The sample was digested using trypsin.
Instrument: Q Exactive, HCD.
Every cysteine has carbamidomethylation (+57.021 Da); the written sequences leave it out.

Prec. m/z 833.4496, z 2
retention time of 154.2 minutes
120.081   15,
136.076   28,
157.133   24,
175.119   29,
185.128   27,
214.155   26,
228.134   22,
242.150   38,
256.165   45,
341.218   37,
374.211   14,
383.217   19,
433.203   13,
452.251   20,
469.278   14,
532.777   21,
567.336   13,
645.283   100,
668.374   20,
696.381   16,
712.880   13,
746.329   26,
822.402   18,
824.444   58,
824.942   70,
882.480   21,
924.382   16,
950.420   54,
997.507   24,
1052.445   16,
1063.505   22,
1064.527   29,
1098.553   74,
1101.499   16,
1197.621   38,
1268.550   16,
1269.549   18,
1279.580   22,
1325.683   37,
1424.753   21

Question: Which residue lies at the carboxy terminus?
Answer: Residue: arginine (R).

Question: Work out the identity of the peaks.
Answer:
internal AL-CO 157.133
y1 175.119
internal AL 185.128
a2 214.155
internal VQ 228.134
b2 242.150
internal ALA 256.165
b3 341.218
y3 383.217
b4-NH3 452.251
b4 469.278
y5 567.336
y6 696.381
y13++ 712.880
prec-H2O++ 824.444
prec-NH3++ 824.942
y8 882.480
y9 997.507
y10 1098.553
y11 1197.621
y12 1325.683
y13 1424.753

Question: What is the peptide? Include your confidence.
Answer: QLVQVTDSVEALAHR
Probability correct: 0.99
Not ruled out: n/a

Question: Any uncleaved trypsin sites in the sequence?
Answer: No site was missed.